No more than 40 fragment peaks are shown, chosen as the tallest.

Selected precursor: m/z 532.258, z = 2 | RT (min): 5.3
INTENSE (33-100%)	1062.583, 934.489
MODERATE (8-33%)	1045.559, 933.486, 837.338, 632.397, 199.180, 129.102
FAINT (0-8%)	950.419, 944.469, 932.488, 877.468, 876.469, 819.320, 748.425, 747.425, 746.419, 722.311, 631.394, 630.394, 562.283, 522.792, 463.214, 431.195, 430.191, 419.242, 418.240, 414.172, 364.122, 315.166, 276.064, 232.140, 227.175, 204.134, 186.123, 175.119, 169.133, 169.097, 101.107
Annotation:
  204.134 y2
  463.214 y5
  562.283 y6
  722.311 y7
  837.338 y8
  950.419 y9
  227.175 b2
  129.102 y1-H2O
  186.123 y2-H2O
  819.320 y8-H2O
  199.180 a2
  101.107 K immonium
Candidate: IIDC[Carbamidomethyl]VGSDGK (confidence 90%)
PTMs: carbamidomethylation on C4
Formula: C43H74N12O17S
Theoretical neutral mass: 1062.5016 Da
Order not shown by the fragments: G6-D8, G9-K10

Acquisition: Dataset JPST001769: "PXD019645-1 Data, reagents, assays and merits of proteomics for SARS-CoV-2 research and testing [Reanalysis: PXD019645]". The peptides come from proteins digested with trypsin. Acquired on Orbitrap Fusion Lumos.